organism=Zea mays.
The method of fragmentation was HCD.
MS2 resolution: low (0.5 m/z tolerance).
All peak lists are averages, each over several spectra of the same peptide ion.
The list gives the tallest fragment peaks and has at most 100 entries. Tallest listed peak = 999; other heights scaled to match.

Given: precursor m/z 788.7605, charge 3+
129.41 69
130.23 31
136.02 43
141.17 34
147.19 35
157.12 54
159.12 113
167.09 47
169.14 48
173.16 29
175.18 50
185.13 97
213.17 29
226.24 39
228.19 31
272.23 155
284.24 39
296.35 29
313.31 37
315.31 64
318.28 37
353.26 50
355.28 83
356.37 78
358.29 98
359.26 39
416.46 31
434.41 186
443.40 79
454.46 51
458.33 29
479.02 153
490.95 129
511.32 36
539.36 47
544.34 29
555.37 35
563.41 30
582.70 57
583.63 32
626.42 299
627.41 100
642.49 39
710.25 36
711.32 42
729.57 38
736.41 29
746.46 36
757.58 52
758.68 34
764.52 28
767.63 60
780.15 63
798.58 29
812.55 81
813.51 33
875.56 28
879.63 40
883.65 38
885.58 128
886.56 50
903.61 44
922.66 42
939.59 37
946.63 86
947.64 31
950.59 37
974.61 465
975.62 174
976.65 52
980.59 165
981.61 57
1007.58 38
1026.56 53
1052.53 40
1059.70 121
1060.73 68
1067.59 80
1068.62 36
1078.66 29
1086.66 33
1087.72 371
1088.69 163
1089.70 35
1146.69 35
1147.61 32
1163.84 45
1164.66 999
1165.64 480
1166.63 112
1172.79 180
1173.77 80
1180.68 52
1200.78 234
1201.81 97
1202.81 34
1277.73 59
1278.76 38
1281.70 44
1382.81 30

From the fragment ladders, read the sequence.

In neutral form, the 3+ precursor at m/z 788.7605 has a mass of 2363.260 Da.

y ladder, read from the C-terminal end, beginning with water plus a proton (19.018):
y1 175.18: +156.16 = R
y2 272.23: +97.05 = P
y ion 458.33: +186.10 = a gap that may be W, or A + D, or E + G, or S + V (this step gives no order)
y ion 626.42: +168.09 = a gap that may be A + P (this step gives no order)
y ion 812.55: +186.13 = W
y ion 883.65: +71.10 = A
y ion 980.59: +96.94 = P
y ion 1067.59: +87.00 = S
y ion 1164.66: +97.07 = P
y ion 1277.73: +113.07 = L/I
End of the y ladder to MH+: 1086.54 = a gap, left open

b fragments, read from the N-terminus, starting with one proton (1.007):
b ion 355.28: +354.27 = a gap, left open
b ion 454.46: +99.18 = V
b ion 555.37: +100.91 = T
b ion 642.49: +87.12 = S
b ion 729.57: +87.08 = S
b ion 903.61: +174.04 = a gap that may be A + C, or S + S (this step gives no order)
b ion 974.61: +71.00 = A
b ion 1087.72: +113.11 = L/I
b ion 1200.78: +113.06 = L/I

Reading, N- to C-terminus: [gap 354.27]VTSS[gap 174.04]ALLPSPAW[gap 168.09][gap 186.10]PR (unresolved stretches are given as masses). L = Leu or Ile.

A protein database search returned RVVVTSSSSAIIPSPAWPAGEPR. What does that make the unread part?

The gap of 354.27 is RVV, calculated 354.238.
The gap of 174.04 is SS, calculated 174.064.
The gap of 168.09 is PA, calculated 168.090.
The gap of 186.10 is GE, calculated 186.064.
Its calculated mass is 2363.260 Da, and the precursor gives 2363.260.

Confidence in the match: very high, 99%
Peak identities: 159.12 = immonium W; 175.18 = y1; 272.23 = y2; 355.28 = b3; 454.46 = b4; 458.33 = y4; 479.02 = b10-18^2; 490.95 = y9^2; 511.32 = y5-18; 544.34 = b11^2; 555.37 = b5; 626.42 = y6; 627.41 = y6 isotope; 642.49 = b6; 729.57 = b7; 812.55 = y7; 813.51 = y7 isotope; 883.65 = y8; 885.58 = b9-18; 903.61 = b9; 946.63 = a10; 974.61 = b10; 975.62 = b10 isotope; 980.59 = y9; 981.61 = y9 isotope; 1059.70 = a11; 1067.59 = y10; 1068.62 = y10 isotope; 1087.72 = b11; 1088.69 = b11 isotope; 1146.69 = y11-18; 1164.66 = y11; 1165.64 = y11 isotope; 1172.79 = a12; 1200.78 = b12; 1201.81 = b12 isotope; 1277.73 = y12; 1278.76 = y12 isotope